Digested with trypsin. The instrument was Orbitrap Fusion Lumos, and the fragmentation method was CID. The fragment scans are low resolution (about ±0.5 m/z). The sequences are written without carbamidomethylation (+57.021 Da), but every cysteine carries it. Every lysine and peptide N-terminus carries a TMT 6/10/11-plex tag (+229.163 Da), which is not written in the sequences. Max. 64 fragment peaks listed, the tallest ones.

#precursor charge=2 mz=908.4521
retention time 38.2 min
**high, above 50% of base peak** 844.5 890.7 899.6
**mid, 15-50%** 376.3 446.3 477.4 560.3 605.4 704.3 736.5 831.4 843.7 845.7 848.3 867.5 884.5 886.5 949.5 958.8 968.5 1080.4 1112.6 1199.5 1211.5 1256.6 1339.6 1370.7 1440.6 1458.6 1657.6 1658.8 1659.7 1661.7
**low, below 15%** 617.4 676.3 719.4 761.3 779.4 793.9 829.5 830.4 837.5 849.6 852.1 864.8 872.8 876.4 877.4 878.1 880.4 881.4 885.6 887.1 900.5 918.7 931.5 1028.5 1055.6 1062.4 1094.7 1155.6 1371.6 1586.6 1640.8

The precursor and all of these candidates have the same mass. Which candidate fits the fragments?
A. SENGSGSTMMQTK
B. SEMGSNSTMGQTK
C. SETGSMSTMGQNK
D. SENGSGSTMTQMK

Candidate A. Number of matched b and y ions: 22 for A, 9 for B, 4 for C and 18 for D.

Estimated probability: 99%
Fragment assignments:
y1	376.3
b2	446.3
y2	477.4
b3	560.3
y3	605.4
b4	617.4
a5	676.3
b5	704.3
y4-NH3	719.4
y4	736.5
b6	761.3
b7-NH3	831.4
b7	848.3
y5	867.5
precursor-H2O++	899.6
b8-H2O	931.5
b8	949.5
y6	968.5
y7	1055.6
b9-H2O	1062.4
b9	1080.4
y8-H2O	1094.7
y8	1112.6
b10	1211.5
y10	1256.6
b11	1339.6
y11	1370.7
y11 isotope	1371.6
b12	1440.6